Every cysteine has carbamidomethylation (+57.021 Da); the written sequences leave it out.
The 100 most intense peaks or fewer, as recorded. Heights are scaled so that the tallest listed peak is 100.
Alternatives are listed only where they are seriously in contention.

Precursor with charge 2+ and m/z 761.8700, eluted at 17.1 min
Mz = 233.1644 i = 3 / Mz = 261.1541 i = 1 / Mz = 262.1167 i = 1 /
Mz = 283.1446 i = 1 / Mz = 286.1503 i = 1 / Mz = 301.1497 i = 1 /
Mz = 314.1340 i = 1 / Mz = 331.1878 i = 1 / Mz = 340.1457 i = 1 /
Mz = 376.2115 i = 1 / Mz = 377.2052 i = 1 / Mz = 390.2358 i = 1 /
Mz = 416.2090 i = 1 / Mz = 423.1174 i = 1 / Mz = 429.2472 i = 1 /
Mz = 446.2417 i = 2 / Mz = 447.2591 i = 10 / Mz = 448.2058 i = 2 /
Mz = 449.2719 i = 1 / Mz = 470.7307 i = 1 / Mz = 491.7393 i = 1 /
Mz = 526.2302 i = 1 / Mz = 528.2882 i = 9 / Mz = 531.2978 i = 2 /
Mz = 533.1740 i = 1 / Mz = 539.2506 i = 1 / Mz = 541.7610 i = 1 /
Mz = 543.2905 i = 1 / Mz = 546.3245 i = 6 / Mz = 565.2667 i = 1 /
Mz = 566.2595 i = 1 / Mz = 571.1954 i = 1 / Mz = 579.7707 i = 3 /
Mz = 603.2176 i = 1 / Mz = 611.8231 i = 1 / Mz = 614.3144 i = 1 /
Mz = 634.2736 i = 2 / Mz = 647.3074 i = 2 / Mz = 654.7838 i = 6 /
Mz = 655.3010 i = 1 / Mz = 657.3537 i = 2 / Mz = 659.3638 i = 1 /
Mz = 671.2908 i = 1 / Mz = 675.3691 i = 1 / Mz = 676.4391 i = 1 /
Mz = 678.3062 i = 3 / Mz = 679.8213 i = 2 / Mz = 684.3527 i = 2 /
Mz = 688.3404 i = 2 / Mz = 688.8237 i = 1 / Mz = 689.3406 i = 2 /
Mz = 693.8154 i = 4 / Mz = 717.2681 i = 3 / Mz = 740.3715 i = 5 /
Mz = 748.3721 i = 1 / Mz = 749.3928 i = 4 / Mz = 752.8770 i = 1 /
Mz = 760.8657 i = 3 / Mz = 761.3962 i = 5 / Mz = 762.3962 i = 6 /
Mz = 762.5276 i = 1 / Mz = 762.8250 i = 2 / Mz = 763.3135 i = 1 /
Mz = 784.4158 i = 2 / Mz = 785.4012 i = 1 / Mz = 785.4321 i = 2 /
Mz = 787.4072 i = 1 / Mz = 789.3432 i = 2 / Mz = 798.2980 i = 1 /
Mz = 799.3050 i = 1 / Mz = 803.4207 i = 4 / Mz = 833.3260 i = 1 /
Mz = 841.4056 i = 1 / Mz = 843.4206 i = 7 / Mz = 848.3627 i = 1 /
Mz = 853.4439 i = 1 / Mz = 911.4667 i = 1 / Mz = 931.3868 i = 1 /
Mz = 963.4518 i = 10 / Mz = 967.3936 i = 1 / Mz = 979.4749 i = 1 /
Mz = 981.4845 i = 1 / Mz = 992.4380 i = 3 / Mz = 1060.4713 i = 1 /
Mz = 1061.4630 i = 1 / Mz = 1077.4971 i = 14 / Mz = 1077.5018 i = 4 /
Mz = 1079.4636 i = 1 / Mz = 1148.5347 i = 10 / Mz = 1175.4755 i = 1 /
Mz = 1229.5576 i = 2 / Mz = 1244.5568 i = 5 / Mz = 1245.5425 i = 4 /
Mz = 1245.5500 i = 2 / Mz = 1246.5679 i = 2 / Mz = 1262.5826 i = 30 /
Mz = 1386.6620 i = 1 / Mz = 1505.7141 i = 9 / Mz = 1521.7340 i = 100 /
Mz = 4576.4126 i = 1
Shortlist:
#1 FINANCQEVGKDK [very high, 99%]
Modified residues: only the fixed ones
Calculated mass: 1521.7246 Da
Precursor error: +0.6 ppm
Observed mass: 1521.725 Da
Stretches of unproven order: K11-D12
Ion assignments: 390.2358 y(3), 447.2591 y(4), 546.3245 y(5), 675.3691 y(6), 803.4207 y(7), 963.4518 y(8), 1077.4971 y(9), 539.2506 y(9)(2+), 1148.5347 y(10), 1262.5826 y(11), 688.3404 y(12)(2+), 446.2417 b(4), 848.3627 b(7), 688.8237 b(12)(2+), 429.2472 y(4)-18, 657.3537 y(6)-18, 785.4012 y(7)-18, 1060.4713 y(9)-17, 566.2595 y(10)-17(2+), 1245.5425 y(11)-17, 1244.5568 b(11)-17, 679.8213 b(12)-18(2+), 233.1644 a(2), 752.8770 precursor-18(2+), 301.1497 GKD internal, 1245.5500 b(11)-17 isotope

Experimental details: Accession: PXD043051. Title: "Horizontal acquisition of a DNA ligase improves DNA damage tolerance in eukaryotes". Organism: Adineta vaga. Recorded for this sample: material: whole animal soluble protein extract. For digestion, trypsin was used. Analysis was carried out on timsTOF Pro.